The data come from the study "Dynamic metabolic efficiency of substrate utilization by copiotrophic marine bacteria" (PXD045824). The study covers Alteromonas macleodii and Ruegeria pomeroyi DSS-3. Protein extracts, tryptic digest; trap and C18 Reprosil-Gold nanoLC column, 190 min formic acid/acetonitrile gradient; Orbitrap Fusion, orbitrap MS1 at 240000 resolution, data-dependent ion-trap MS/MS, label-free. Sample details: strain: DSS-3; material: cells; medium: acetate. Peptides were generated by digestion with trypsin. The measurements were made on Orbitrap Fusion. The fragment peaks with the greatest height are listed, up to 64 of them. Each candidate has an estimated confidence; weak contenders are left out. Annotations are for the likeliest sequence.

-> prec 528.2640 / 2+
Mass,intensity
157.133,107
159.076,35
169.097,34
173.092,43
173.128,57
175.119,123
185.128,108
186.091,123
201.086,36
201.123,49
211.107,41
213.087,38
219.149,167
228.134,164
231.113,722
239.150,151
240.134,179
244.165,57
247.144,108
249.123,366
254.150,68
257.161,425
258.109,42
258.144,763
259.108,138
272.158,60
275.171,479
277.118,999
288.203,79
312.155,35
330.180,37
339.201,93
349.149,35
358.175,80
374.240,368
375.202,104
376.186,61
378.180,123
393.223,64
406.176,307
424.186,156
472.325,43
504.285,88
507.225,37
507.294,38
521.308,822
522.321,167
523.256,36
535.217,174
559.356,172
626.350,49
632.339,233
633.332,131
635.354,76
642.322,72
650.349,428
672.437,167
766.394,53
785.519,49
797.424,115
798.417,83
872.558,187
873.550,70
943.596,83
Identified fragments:
- 275.171: y2 +QK
- 374.240: y3 +V
- 521.308: y4 +F
- 650.349: y5 +E
- 797.424: y6 +F
- 259.108: b2 +(-17.03)-QF
- 406.176: b3 +F
- 535.217: b4 +E
- 257.161: y2-H2O
- 258.144: y2-NH3
- 504.285: y4-NH3
- 632.339: y5-H2O
- 231.113: a2
- 378.180: a3
- 507.225: a4
- 219.149: internal FV-CO
- 228.134: internal VQ
- 247.144: internal FV
- 249.123: internal FE-CO
- 277.118: internal FE
- 358.175: internal EFV-H2O
- 375.202: internal FVQ
- 376.186: internal EFV
- 424.186: internal FFE
- 523.256: internal FEFV
Possible peptides:
1) (-17.03)-QFFEFVQK (99%)
Molecular formula: C53H70N10O13
Explained intensity: 70%
Bond coverage: 5 of 7
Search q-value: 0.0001
From protein: Trigger factor (tig, Q5LR43)
Location: 389-396
Organism: Ruegeria pomeroyi
Order not shown by the fragments: Q1-F2, Q7-K8